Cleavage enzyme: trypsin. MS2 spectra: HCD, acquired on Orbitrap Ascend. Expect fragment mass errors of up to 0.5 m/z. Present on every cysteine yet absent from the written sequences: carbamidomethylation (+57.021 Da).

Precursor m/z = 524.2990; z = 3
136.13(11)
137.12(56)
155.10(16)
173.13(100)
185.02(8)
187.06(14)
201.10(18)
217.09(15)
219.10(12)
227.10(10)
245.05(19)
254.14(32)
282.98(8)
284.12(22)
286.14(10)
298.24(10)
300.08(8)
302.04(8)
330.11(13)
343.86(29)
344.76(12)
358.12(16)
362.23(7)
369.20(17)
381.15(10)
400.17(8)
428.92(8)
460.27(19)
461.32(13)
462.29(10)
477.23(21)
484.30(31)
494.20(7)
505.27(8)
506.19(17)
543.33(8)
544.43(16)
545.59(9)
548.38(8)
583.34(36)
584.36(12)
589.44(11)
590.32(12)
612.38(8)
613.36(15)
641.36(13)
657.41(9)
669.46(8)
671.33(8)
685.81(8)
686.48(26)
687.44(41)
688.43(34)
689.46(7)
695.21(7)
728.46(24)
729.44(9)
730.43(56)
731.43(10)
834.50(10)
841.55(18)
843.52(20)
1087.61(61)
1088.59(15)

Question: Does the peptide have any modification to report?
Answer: Yes. To report: a heavy SILAC label on K4 and a heavy SILAC label on K13.

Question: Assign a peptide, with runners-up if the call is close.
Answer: SIFK[Label:13C(6)15N(2)]PFIFVDDVK[Label:13C(6)15N(2)] - confident, 99%

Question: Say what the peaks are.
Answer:
- 137.12: y1-H2O
- 155.10: y1
- 173.13: a2
- 201.10: b2
- 254.14: y2
- 330.11: b3-H2O
- 369.20: y3
- 484.30: y4 or b4
- 544.43: y9 2+ or b9 2+
- 583.34: y5
- 584.36: y5 isotope
- 612.38: y10 2+
- 685.81: y11 2+
- 728.46: b6
- 729.44: b6 isotope
- 730.43: y6
- 731.43: y6 isotope
- 841.55: b7
- 843.52: y7
- 1087.61: y9
- 1088.59: y9 isotope